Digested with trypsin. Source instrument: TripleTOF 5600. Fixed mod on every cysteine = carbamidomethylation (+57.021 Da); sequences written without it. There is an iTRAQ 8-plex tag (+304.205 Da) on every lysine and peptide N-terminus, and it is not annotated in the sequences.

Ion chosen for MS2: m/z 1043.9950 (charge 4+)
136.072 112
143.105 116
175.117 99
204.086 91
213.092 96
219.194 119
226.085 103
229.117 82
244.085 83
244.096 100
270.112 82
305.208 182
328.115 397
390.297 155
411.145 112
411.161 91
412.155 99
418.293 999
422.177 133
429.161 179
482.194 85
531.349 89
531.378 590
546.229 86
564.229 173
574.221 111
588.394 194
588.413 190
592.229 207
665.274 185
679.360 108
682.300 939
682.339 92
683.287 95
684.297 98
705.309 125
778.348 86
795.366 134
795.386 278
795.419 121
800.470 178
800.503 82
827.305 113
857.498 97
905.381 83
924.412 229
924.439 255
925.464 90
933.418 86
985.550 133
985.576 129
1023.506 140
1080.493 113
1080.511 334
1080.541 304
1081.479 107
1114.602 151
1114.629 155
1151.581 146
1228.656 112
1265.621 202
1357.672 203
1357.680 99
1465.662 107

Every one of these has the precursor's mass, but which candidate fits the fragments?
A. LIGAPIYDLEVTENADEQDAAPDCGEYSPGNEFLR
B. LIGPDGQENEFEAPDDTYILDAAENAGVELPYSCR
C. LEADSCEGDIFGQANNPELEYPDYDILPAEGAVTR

Option: B; peptide: LIGPDGQENEFEAPDDTYILDAAENAGVELPYSCR. How many b and y ions match? 4 for A, 17 for B and 2 for C.

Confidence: very strong, 99%
Assigned peaks: b1 418.293, y5 682.300, b2 531.378, y9 1080.511, y6 795.386, y7 924.412, b3 588.394, y5-17 665.274, tag ion 305.208, int. PDDT 429.161, b5 800.470, a1 390.297, b8 1114.602, y8 1023.506, y3 422.177, b7 985.550, Imm-Y 136.072, b9 1228.656, y13 1465.662, b10 1357.680, y1 175.117, b6 857.498, y6-17 778.348, int. LD 229.117